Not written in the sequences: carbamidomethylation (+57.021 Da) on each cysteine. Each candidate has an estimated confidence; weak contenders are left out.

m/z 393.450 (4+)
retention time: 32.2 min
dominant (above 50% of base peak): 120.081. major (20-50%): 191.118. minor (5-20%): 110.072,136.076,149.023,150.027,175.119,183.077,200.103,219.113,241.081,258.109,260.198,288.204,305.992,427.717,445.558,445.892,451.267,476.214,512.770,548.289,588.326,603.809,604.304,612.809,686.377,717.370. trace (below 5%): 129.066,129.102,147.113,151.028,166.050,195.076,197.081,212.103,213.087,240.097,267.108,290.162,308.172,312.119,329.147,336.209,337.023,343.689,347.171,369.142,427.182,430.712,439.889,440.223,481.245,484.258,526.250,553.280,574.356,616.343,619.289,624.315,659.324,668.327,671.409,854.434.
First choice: FAQEAGLHQ(deam)HYIR - 99%
Explained intensity: 64%; Species: Homo sapiens; Residues the ladder does not order: F1-A2, H8-Q9
Fragment annotation: 110.072 (immonium H) | 120.081 (immonium F) | 129.066 (internal AG) | 136.076 (immonium Y) | 175.119 (y1+) | 191.118 (a2+) | 200.103 (internal AQ) | 219.113 (b2+) | 240.097 (internal QE-H2O) | 258.109 (internal QE) | 267.108 (internal HQ(deam)) | 288.204 (y2+) | 308.172 (internal GLH) | 329.147 (internal AQE) | 347.171 (b3+) | 451.267 (y3+) | 476.214 (b4+) | 484.258 (y7++) | 512.770 (y8++) | 548.289 (y9++) | 588.326 (y4+) | 603.809 (y10-H2O++) | 612.809 (y10++) | 668.327 (y11-NH3++) | 854.434 (y6+)

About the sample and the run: Sample species: Homo sapiens. Fragmentation used: HCD.